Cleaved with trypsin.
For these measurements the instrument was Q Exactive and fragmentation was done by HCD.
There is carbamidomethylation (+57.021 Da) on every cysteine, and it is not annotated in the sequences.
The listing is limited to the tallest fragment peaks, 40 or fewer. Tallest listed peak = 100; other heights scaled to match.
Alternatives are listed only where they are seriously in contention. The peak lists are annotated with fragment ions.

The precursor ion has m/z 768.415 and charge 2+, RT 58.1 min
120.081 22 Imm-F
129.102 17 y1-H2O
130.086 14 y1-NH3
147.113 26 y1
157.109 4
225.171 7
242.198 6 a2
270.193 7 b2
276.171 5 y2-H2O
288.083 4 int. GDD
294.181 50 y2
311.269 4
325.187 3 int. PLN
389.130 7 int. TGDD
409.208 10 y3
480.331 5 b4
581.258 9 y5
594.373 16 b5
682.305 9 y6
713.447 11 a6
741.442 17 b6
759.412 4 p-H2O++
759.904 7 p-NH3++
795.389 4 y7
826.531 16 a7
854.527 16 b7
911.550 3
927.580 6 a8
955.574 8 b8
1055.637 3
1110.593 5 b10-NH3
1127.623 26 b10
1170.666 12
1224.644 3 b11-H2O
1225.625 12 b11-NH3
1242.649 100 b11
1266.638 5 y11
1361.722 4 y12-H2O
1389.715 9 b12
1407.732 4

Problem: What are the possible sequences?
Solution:
1) RLPLNFLTGDDFK: 99%

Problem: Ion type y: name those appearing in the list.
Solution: y1, y2, y3, y5, y6, y7 and y11.

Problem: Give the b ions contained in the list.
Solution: b2, b4, b5, b6, b7, b8, b10, b11 and b12.

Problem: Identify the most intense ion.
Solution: The peak at m/z 1242.649 belongs to b11, i.e. the first 11 residues (RLPLNFLTGDD), charge 1+.